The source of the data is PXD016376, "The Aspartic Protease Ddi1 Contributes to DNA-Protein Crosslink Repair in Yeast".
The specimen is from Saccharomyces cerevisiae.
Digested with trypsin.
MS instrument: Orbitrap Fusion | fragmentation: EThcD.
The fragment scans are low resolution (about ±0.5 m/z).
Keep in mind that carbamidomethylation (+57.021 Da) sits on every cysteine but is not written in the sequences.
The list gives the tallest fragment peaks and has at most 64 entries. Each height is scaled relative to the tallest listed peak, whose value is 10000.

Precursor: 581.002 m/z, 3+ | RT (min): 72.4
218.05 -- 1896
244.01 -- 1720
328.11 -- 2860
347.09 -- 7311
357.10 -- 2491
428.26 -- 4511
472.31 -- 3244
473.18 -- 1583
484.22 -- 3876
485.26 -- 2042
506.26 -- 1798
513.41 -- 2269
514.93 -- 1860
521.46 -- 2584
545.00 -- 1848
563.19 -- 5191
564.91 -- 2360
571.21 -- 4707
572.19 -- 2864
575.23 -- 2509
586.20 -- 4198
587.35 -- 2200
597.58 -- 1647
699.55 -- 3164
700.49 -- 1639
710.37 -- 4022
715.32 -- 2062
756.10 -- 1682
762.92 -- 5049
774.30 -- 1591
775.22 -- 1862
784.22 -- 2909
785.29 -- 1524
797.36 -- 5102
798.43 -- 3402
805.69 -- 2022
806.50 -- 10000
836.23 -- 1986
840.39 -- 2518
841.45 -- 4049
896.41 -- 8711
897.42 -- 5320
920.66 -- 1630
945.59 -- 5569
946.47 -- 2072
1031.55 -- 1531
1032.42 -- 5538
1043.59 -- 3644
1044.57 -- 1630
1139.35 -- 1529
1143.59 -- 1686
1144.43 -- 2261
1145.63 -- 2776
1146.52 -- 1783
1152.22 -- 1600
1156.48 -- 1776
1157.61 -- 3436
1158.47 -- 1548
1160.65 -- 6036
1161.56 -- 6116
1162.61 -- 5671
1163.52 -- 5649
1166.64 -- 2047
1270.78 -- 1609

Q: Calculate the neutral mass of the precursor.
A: The m/z less the proton mass (1.00728), all multiplied by 3, is 1739.984 Da.

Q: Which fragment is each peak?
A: {"c2": 218.05, "z2": 244.01, "c3": 347.09, "z3": 357.10, "z4": 472.31, "c4": 484.22, "z5": 586.20, "z6": 699.55, "c6": 710.37, "y6": 715.32, "z13 2+": 762.92, "c7": 797.36, "c14 2+ or z14 2+": 806.50, "c8": 896.41, "z8": 945.59, "z9": 1032.42, "c9": 1043.59, "z10": 1145.63, "c10": 1156.48, "y10": 1161.56, "c11": 1270.78}

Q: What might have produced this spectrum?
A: LSEHILSVFINDILK
Posterior probability: 99%

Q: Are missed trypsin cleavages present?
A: Missed sites: 0.